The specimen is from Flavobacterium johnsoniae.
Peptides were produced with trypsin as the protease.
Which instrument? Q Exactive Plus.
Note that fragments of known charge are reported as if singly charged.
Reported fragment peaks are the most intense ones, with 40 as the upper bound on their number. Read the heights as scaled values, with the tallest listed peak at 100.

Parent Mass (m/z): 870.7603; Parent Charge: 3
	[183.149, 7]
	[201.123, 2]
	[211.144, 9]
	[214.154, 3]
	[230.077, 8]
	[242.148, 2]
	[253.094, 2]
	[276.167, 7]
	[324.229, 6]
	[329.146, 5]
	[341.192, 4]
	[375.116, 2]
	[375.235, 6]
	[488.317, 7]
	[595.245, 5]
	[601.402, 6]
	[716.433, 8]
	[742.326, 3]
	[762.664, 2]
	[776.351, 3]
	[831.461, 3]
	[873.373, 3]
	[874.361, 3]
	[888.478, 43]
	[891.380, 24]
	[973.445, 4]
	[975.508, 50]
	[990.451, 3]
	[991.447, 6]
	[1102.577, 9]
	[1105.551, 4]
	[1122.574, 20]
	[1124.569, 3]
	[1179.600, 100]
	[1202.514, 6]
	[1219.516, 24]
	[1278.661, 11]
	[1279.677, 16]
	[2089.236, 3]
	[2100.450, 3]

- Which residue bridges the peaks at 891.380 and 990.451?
  Observed 99.071, residue mass 99.068, matched to valine (V).

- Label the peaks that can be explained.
  201.12 internal VT, 214.15 a2, 230.08 internal ND, 242.15 b2, 276.17 y2, 329.15 internal DVN, 375.12 internal SGDD, 375.24 y3, 488.32 y4, 601.40 y5, 716.43 y6, 776.35 b7, 831.46 y7, 873.37 b8-18, 874.36 b8-17, 888.48 y8, 891.38 b8, 975.51 y9, 990.45 b9, 1105.55 y10-17, 1122.57 y10, 1179.60 y11, 1219.52 b11, 1278.66 y12

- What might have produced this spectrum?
  1. QLTNGDFDVNDLVGFSGDDIIVTR (confidence 99%)

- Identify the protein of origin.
  Dipeptidyl aminopeptidase/acylaminoacyl peptidase (SAMN05444388_111135, A0A1M5THK4), residues 313 to 336; the same sequence is also encoded elsewhere (other genes: 1).

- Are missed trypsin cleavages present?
  No missed sites.